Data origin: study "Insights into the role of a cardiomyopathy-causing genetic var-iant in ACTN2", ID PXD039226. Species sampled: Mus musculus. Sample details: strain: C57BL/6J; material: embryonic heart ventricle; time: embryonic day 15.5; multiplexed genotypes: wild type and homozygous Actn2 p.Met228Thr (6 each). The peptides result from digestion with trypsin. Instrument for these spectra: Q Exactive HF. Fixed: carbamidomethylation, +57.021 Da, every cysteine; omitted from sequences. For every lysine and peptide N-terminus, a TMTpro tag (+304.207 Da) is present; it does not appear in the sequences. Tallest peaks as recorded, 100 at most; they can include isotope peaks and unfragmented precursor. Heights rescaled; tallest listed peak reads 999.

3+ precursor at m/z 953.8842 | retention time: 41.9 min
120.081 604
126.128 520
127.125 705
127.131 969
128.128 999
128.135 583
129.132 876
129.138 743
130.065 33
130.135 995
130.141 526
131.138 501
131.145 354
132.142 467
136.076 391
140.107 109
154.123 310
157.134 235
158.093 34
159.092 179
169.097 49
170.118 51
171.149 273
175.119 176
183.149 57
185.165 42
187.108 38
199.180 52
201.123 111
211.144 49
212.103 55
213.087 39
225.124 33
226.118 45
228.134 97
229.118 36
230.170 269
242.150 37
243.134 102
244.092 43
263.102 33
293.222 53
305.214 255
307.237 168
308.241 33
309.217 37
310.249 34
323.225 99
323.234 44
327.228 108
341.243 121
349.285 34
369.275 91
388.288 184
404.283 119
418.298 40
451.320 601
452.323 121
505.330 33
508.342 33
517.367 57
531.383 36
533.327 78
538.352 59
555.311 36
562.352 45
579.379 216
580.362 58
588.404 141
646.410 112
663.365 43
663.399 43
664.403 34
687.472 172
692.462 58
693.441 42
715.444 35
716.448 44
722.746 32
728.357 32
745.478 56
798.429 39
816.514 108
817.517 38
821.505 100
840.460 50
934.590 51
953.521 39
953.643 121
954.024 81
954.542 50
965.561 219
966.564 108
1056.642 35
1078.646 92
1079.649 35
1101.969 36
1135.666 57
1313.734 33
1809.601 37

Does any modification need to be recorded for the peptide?
No, nothing to report.

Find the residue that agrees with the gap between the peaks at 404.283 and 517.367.
Observed 113.084, residue mass 113.084, matched to leucine or isoleucine (L/I).

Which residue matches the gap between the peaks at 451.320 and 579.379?
A difference of 128.059 is observed; it matches glutamine (Q), residue mass 128.059.

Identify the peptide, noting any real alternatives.
- VIAVYDLGGGTFDISILEIQK, 99%

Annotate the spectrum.
* 451.320 = y1
* 579.379 = y2
* 692.462 = y3
* 821.505 = y4
* 934.590 = y5
* 404.283 = b1
* 517.367 = b2
* 588.404 = b3
* 687.472 = b4
* 965.561 = b6
* 1078.646 = b7
* 1135.666 = b8
* 562.352 = y2-NH3
* 228.134 = int LGG
* 120.081 = F immonium
* 136.076 = Y immonium
* 305.214 = tag ion
* 126.128 = reporter
* 127.125 = reporter
* 127.131 = reporter
* 128.128 = reporter
* 128.135 = reporter
* 129.132 = reporter
* 129.138 = reporter
* 130.135 = reporter
* 130.141 = reporter
* 131.138 = reporter
* 131.145 = reporter
* 132.142 = reporter
* 452.323 = y1 isotope
* 966.564 = b6 isotope
* 1079.649 = b7 isotope

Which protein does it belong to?
Stress-70 protein, mitochondrial (Hspa9, P38647), residues 239 to 259.

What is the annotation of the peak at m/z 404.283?
m/z 404.283 is b1: the first residue (V), charge 1+.

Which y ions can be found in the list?
y1, y2, y3, y4 and y5.

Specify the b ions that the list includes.
b1, b2, b3, b4, b6, b7 and b8.